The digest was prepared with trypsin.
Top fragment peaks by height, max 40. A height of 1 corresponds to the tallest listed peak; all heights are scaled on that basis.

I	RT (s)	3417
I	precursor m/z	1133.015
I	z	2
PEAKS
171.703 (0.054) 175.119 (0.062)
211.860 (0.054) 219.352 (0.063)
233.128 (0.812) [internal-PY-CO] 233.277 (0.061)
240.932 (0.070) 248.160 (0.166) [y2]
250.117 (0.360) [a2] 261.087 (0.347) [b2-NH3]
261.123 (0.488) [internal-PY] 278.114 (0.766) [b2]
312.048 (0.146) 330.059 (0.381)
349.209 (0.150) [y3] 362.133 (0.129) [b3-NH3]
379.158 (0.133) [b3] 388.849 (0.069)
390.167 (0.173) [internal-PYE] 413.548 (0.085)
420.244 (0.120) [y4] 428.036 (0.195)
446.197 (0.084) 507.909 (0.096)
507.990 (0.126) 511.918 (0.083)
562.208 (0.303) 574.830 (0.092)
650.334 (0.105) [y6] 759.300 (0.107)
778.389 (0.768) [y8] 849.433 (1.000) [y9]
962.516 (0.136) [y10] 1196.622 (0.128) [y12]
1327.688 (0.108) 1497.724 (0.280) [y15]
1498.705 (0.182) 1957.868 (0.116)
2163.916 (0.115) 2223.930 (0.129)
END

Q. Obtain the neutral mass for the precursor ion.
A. Evaluating 2 × (m/z − 1.00728) gives 2264.015 Da.

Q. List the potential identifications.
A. NYTPYEGDESFLAGATEATTK, 0.99

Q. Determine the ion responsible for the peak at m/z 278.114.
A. m/z 278.114 = b2; the first 2 residues (NY), charge 1+.

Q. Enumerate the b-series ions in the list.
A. b2 and b3.

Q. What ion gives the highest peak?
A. m/z 849.433 is labelled y9, which refers to the last 9 residues (AGATEATTK), charge 1+.